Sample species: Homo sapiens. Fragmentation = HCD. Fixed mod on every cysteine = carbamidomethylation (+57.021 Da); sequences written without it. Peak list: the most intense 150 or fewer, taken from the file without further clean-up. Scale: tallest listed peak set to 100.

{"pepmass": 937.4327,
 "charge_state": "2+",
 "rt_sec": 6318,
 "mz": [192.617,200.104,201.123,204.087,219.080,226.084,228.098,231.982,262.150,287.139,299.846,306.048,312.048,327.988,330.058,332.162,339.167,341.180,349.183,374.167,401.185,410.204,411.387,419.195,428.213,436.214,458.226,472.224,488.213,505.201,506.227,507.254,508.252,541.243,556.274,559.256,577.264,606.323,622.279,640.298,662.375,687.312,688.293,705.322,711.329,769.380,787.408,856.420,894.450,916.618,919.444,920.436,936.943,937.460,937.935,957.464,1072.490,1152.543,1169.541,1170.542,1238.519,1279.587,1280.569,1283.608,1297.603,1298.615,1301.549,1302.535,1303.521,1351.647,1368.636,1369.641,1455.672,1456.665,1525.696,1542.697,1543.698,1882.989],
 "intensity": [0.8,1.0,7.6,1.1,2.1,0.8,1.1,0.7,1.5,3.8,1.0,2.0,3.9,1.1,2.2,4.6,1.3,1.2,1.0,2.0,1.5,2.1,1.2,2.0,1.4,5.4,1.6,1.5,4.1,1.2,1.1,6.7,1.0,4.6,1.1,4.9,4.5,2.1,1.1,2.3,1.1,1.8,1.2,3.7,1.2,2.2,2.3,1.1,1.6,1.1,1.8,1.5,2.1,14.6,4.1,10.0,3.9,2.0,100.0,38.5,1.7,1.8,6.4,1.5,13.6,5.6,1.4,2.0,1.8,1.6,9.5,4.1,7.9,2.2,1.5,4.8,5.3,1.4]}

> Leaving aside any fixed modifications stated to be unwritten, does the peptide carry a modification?
No, none.

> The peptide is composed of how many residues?
Its length is 18 residues.

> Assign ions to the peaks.
1169.541 = y11 | 1170.542 = y11 13C | 1297.603 = y12 | 957.464 = y9 | 1368.636 = y13 | 1455.672 = y14 | 201.123 = b2 | 507.254 = y5 | 1280.569 = y12-NH3 | 1298.615 = y12 13C | 436.214 = y4 | 1543.698 = y15 13C | 559.256 = b6-H2O | 1542.697 = y15 | 332.162 = b3 | 577.264 = b6 | 1369.641 = y13 13C | 488.213 = b5-H2O | 1072.490 = y10 | 705.322 = b7 | 640.298 = y12-H2O^2 | 769.380 = y7 | 1456.665 = y14 13C | 219.080 = internal MS | 606.323 = y6 | 374.167 = internal SSAQ | 419.195 = b4 | 687.312 = b7-H2O | 1279.587 = y12-H2O | 401.185 = b4-H2O | 1525.696 = b15 | 262.150 = y2 | 688.293 = b7-NH3 | 856.420 = y8 | 506.227 = b5 | 200.104 = internal AQ | 349.183 = y3 | 508.252 = y5 13C

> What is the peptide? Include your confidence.
* SLMSSAQPDTSYVASSSR - 99%